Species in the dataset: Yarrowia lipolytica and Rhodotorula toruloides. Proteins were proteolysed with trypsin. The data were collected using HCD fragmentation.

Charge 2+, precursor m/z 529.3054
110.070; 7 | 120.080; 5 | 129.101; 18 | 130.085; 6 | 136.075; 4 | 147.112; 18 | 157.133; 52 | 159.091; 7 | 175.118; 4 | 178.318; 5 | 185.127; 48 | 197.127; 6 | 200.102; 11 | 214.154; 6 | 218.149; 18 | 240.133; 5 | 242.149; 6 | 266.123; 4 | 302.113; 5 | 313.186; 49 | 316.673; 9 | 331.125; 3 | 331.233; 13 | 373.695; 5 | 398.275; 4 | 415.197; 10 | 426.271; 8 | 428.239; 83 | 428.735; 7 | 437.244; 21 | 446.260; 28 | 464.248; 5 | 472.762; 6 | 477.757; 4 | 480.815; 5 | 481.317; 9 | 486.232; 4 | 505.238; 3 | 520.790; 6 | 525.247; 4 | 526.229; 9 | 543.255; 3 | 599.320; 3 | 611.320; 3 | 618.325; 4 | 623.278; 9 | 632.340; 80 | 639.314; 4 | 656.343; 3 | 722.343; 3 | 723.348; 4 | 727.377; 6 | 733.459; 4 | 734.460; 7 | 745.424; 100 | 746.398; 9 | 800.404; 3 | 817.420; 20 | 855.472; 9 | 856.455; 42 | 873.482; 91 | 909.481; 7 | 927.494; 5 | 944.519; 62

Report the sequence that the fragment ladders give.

Since the precursor at m/z 529.3054 has charge 2+, its neutral mass is 1056.596 Da.

With water plus a proton (19.018) as the starting point, the y ladder from the C-terminus reads:
y1 147.112: +128.094 = K
y2 218.149: +71.037 = A
y3 331.233: +113.084 = L/I
y4 446.260: +115.027 = D
y5 632.340: +186.080 = W
y6 745.424: +113.084 = L/I
y7 873.482: +128.058 = Q
y8 944.519: +71.037 = A
Last y -> MH+ (whole peptide): 113.08 = L/I

The b series goes from the N-terminus, and its starting value is a proton (1.007):
b2 185.127: +184.120 = perhaps A + L/I (order unknown)
b3 313.186: +128.059 = Q
b4 426.271: +113.085 = L/I
b6 727.377: +301.106 = perhaps D + W (order unknown)
Remaining mass between the last b ion and MH+ - H2O: 312.22 = possibly R + R

The spectrum is assigned to LAQLWDIAK, calculated mass 1056.597 Da. These steps cannot tell L from I.

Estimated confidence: 0.99
Fragment ions: 129.101 y1-H2O; 130.085 y1-NH3; 147.112 y1; 157.133 a2; 159.091 imm. W; 185.127 b2; 200.102 AQ internal; 214.154 QL-CO internal; 218.149 y2; 242.149 QL internal; 302.113 WD internal; 313.186 b3; 316.673 y5^2; 331.233 y3; 398.275 a4; 415.197 LWD internal; 426.271 b4; 428.239 y7-H2O^2; 428.735 y7-NH3^2; 437.244 y7^2; 446.260 y4; 464.248 y8-NH3^2; 472.762 y8^2; 486.232 WDIA internal; 520.790 p-NH3^2; 543.255 QLWD internal; 632.340 y5; 727.377 b6; 745.424 y6; 855.472 y7-H2O; 856.455 y7-NH3; 873.482 y7; 927.494 y8-NH3; 944.519 y8